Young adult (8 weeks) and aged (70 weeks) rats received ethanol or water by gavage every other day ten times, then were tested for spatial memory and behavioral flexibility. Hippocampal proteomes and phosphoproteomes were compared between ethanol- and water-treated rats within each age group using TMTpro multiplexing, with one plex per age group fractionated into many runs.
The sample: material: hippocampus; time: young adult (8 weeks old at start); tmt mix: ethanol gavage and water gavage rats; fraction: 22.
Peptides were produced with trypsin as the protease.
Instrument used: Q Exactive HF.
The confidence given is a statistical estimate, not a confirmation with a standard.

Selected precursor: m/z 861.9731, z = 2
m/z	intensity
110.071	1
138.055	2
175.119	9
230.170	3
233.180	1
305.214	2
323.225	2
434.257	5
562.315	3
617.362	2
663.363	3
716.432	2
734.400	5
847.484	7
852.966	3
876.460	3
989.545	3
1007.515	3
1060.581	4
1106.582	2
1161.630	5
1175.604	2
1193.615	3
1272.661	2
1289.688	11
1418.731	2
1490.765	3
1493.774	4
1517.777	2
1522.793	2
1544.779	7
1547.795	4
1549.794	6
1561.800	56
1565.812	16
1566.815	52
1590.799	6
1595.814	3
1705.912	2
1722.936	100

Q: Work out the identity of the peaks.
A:
y1: 175.119
whole tag: 305.214
b1: 434.257
b2: 562.315
y5: 617.362
b3: 663.363
y6: 716.432
b4: 734.400
b5: 847.484
p-H2O²⁺: 852.966
y7: 876.460
y8: 989.545
b6: 1007.515
y9: 1060.581
b7: 1106.582
y10: 1161.630
b8-H2O: 1175.604
b8: 1193.615
y11-NH3: 1272.661
y11: 1289.688
p: 1722.936

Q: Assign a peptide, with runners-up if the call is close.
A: (tmtpro)-EQTALC(cam)VSILER
Match confidence: near certain, 99%